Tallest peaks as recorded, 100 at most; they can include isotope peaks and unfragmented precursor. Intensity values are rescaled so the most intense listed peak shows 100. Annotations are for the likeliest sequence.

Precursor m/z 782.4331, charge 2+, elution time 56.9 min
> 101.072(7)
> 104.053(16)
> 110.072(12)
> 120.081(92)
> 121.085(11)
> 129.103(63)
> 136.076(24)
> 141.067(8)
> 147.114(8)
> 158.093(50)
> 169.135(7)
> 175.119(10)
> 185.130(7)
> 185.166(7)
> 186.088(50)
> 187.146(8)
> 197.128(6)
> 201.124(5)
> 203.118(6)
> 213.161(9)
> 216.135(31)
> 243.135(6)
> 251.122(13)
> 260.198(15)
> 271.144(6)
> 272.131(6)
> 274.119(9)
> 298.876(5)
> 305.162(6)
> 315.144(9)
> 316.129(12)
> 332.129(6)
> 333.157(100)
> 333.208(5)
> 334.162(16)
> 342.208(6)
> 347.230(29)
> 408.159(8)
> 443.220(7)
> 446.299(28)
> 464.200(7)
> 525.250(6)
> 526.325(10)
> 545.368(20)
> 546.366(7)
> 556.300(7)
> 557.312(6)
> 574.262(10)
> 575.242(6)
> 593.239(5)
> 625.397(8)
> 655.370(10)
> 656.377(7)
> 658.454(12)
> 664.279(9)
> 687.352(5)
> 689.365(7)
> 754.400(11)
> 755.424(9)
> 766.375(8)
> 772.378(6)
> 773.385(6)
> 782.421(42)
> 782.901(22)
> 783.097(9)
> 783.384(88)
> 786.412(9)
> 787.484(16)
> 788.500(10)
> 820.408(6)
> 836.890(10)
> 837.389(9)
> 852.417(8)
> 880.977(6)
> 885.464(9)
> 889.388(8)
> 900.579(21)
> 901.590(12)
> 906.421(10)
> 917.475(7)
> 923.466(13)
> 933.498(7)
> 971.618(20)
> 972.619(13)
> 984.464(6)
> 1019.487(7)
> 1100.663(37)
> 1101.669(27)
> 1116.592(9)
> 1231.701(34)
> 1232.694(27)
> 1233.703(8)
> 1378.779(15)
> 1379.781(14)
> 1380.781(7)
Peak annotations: 333.157 b3; 120.081 imm(F); 186.088 b2; 158.093 a2; 1100.663 y10; 1231.701 y11; 216.135 int SK; 347.230 y3; 446.299 y4; 1232.694 y11 isotope; 1101.669 y10 isotope; 900.579 y8; 971.618 y9; 545.368 y5; 104.053 imm(M); 334.162 b3 isotope; 260.198 y2; 1378.779 y12; 1379.781 y12 isotope; 972.619 y9 isotope; 658.454 y6; 316.129 b3-NH3; 901.590 y8 isotope; 121.085 imm(F) isotope; 315.144 b3-H2O; 664.279 b6; 213.161 int IV; 889.388 b8-NH3; 408.159 int FME; 1233.703 y11 2nd isotope; 185.166 int IV-CO; 185.130 int AL; 546.366 y5 isotope; 1380.781 y12 2nd isotope; 464.200 b4; 1019.487 b9; 332.129 int MEA; 243.135 int LE; 305.162 a3; 593.239 b5
Best hit: NAFMEALEIVVSKI
Confidence: almost certain
PTMs: none
Elemental formula: C71H118N16O21S
Precursor error: +8.8 ppm
Backbone bonds with an ion: 10 of 13
Protein: Conserved hypothetical archaeal protein (MMP1499, Q6LX53)
Measured neutral mass: 1562.852 Da

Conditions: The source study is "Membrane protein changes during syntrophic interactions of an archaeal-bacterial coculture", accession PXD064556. The study's record names Nitratidesulfovibrio vulgaris str. Hildenborough and Methanococcus maripaludis S2. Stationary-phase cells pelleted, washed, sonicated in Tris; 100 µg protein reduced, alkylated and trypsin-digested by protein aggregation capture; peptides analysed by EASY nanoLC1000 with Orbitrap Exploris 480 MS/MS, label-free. Proteolysis was carried out with trypsin. Spectra were recorded on Orbitrap Exploris 480 using HCD fragmentation.